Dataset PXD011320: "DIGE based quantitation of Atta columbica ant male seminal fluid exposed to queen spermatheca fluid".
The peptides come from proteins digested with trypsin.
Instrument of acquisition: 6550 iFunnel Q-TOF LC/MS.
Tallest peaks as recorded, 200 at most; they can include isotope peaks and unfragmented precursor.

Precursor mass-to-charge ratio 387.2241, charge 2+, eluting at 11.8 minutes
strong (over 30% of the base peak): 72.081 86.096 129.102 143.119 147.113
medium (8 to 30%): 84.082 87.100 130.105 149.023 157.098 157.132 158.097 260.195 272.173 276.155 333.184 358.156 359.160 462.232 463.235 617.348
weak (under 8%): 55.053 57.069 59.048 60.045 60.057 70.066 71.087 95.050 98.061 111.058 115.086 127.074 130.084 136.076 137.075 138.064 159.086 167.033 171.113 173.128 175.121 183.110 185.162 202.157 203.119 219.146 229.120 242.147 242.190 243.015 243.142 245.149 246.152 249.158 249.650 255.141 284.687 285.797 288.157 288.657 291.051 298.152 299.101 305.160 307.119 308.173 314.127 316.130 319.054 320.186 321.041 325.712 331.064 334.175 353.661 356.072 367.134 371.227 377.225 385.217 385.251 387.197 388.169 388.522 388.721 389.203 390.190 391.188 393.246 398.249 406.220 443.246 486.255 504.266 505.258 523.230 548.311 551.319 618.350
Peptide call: GVIEDIK, 0.85
Elemental formula: C34H60N8O12
Calculated monoisotopic mass: 772.4331 Da
Mass error: +0.7 ppm
Explained intensity: 42%
Cleavages seen: 4 of 6
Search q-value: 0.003
Neutral mass: 772.434 Da
Specificity: one end was not made by the enzyme
Order not shown by the fragments: G1-V2, E4-D5
Ions assigned: 86.096 (imm(L/I)), 129.102 (a2), 72.081 (imm(V)), 147.113 (y1), 617.348 (y5), 260.195 (y2), 157.098 (b2), 130.105 (a2+i), 87.100 (imm(L/I)+i), 618.350 (y5+i), 486.255 (y4-H2O), 504.266 (y4), 130.084 (y1-NH3), 242.190 (a3)